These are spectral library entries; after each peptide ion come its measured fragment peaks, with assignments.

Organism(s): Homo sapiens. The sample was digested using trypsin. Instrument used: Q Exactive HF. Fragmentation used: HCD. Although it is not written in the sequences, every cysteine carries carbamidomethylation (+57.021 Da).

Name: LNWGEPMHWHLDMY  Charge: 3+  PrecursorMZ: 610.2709
110.0716 [43] H immonium
120.0810 [19]
129.1103 [45]
130.0653 [57]
132.0807 [17]
136.0757 [51] Y immonium
141.1020 [9]
150.0582 [12]
159.0771 [10]
159.0916 [100] W immonium
165.0548 [29]
170.0603 [12]
171.0766 [7]
175.1191 [14]
182.0813 [43] y1
183.1129 [65]
185.1651 [7]
187.0713 [8]
194.0819 [9]
200.1395 [17] a2
201.1057 [9]
211.1078 [39] b2-NH3
219.0797 [18]
227.0817 [9]
228.1343 [50] b2
244.1089 [23]
247.0742 [13]
251.1502 [8]
256.1080 [8]
273.1341 [32]
284.1036 [8]
301.1297 [19]
313.1214 [23] y2
324.1434 [17]
341.1237 [7]
345.1573 [8]
356.1252 [11]
358.1506 [9] NWG internal
366.1665 [14]
373.1501 [17] WGE internal
459.2077 [35]
508.7154 [8]
514.7242 [12]
552.2437 [33]
579.7415 [7]
615.2705 [12] y9^2+
636.7667 [18]
645.2795 [19]
661.2971 [11]
678.2885 [18] y5
689.3056 [29]
693.7831 [10]
702.2993 [7]
738.3025 [11]
802.3772 [15] PMHWHL internal
820.3617 [7]
864.3726 [10] y6
909.5011 [21]
917.4084 [41]
1001.4316 [10] y7
1048.4460 [7]
1103.4781 [10]
1229.5266 [24] y9
1415.5825 [7] y11
How sure: firm

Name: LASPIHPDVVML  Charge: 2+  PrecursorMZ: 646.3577
110.0716 [41] H immonium
120.0809 [31]
129.1103 [100]
132.1022 [17] y1
136.0759 [13]
143.1181 [11]
146.1371 [9]
157.1335 [21] a2
159.1128 [9]
166.0864 [22]
171.1124 [17]
173.0923 [17]
175.1190 [50]
183.0757 [11]
185.1285 [32] b2
199.1804 [15]
201.0870 [51]
201.1230 [8]
215.1382 [12]
227.1758 [12]
228.1349 [8]
251.1501 [10]
259.2202 [16]
263.1426 [33] y2
273.2007 [12]
287.2138 [8]
304.1620 [8]
312.1564 [8] PDV internal
314.1704 [28] DVV internal
377.1980 [8]
417.2459 [8]
435.2352 [8] SPIH internal
504.2784 [20]
533.2847 [19]
591.3607 [11] a6
605.3423 [22]
615.3069 [10]
617.2332 [11]
619.3571 [25] b6
664.3235 [26]
718.4285 [15]
720.4428 [9]
730.3124 [18]
746.3817 [10]
758.4018 [12]
759.3615 [12]
776.3916 [26]
793.3682 [32]
831.4403 [10] b8
843.4032 [15]
845.4449 [13]
849.4611 [33]
854.4475 [8]
864.4049 [55]
872.4613 [8]
902.5087 [10] a9
930.5073 [31] b9
977.4865 [25]
1001.5790 [9] a10
1022.5934 [14]
1023.5783 [9]
1028.5559 [9]
1029.5719 [44] b10
1160.6084 [8] b11
How sure: firm